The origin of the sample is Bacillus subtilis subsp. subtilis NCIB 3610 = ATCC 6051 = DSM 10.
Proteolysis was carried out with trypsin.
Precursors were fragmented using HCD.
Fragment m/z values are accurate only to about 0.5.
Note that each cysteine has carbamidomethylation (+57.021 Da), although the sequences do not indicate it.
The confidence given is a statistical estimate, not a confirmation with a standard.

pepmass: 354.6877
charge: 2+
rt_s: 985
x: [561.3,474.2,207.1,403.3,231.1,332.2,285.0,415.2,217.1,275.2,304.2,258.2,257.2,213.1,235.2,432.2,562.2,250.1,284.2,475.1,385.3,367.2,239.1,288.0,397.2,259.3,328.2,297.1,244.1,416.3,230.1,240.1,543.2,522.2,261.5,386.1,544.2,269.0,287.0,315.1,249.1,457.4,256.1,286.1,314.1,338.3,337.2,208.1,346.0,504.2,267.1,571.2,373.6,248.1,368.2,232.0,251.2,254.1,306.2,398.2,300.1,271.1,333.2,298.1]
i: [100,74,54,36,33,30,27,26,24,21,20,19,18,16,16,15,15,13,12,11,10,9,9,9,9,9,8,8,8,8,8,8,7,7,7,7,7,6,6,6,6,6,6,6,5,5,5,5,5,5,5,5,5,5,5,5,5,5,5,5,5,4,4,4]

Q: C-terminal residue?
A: Lysine, i.e. K.

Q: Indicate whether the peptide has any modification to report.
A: No reportable modification.

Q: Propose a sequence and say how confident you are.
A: FSAAGQK 99%

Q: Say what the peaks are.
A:
mz,ion
207.1,a2
217.1,b2-H2O
235.2,b2
257.2,y2-H2O
258.2,y2-NH3
275.2,y2
288.0,b3-H2O
306.2,b3
315.1,y3-NH3
332.2,y3
403.3,y4
474.2,y5
475.1,y5 iso1
561.3,y6

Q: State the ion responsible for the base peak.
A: It is y6 at m/z 561.3: the last 6 residues (SAAGQK), charge 1+.

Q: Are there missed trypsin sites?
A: Zero.